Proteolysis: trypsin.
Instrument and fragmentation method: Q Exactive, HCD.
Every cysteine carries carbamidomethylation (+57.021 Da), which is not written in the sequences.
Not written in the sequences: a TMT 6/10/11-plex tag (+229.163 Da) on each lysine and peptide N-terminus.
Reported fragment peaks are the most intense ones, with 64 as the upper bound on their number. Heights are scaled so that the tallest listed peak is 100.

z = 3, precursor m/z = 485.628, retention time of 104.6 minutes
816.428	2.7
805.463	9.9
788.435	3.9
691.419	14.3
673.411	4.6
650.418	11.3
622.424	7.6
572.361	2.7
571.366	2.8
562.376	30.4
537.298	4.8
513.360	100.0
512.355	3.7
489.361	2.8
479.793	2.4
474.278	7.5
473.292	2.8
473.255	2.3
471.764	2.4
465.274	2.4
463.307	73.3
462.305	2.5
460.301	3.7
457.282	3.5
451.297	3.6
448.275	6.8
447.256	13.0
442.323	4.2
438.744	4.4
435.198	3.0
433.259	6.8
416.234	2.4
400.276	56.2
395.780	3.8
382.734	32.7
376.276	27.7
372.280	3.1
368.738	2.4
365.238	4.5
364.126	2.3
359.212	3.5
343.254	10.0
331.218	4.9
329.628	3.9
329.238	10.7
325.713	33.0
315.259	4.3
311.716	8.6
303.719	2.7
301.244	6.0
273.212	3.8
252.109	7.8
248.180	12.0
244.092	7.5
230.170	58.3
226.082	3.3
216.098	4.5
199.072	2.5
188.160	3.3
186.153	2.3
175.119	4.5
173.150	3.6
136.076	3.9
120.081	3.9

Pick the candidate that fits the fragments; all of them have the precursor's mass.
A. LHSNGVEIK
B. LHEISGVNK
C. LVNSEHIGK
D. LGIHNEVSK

LGIHNEVSK, choice D.

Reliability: confident
Peaks accounted for:
internal-NE-CO	216.098
internal-NE-H2O	226.082
intact tag	230.170
internal-NE	244.092
internal-HN	252.109
a1	315.259
b4(2+)	325.713
b1	343.254
a2	372.280
y1	376.276
b5(2+)	382.734
b2	400.276
b6-NH3(2+)	438.744
b6(2+)	447.256
y2	463.307
y6(2+)	471.764
b3	513.360
y3	562.376
a4	622.424
b4	650.418
y4-H2O	673.411
y4	691.419
y5-NH3	788.435
y5	805.463